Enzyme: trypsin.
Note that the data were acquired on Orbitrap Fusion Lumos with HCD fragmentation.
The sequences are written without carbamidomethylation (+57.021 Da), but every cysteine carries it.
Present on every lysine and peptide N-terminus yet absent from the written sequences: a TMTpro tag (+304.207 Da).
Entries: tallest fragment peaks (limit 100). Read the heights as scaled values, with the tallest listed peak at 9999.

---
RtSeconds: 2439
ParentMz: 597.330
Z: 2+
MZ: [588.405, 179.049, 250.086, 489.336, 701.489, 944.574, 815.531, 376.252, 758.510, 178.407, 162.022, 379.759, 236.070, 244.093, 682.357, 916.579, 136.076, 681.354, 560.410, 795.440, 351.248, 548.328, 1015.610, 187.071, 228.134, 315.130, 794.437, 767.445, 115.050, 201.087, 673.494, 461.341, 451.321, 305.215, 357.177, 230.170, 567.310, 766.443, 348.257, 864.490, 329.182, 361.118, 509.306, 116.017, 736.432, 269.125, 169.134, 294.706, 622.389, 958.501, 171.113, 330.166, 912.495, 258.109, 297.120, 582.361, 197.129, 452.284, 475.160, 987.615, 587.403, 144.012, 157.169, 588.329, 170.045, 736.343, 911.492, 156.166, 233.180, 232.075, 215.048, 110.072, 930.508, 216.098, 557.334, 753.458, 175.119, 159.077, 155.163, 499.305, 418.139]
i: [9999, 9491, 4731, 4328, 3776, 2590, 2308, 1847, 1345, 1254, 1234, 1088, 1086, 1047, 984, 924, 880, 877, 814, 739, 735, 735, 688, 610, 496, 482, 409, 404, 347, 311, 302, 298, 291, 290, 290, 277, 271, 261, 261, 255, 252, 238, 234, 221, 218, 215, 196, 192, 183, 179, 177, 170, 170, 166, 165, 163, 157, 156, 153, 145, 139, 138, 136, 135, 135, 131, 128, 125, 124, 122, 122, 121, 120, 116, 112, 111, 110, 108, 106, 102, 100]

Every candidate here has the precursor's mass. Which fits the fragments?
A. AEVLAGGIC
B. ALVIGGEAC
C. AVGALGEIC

B = ALVIGGEAC.

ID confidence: confident, 99%
Marked peaks:
m/z 115.050: int GG
m/z 159.077: int GE-CO
m/z 171.113: int IG
m/z 179.049: y1
m/z 187.071: int GE
m/z 201.087: int EA
m/z 228.134: int IGG
m/z 232.075: y2-H2O
m/z 244.093: int GGE
m/z 250.086: y2
m/z 258.109: int GEA
m/z 305.215: intact tag
m/z 315.130: int GGEA
m/z 348.257: a1
m/z 357.177: int IGGE
m/z 361.118: y3-H2O
m/z 376.252: b1
m/z 418.139: y4-H2O
m/z 461.341: a2
m/z 475.160: y5-H2O
m/z 489.336: b2
m/z 560.410: a3
m/z 588.329: p-H2O++
m/z 588.405: b3
m/z 673.494: a4
m/z 701.489: b4
m/z 758.510: b5
m/z 815.531: b6
m/z 916.579: a7
m/z 944.574: b7
m/z 987.615: a8
m/z 1015.610: b8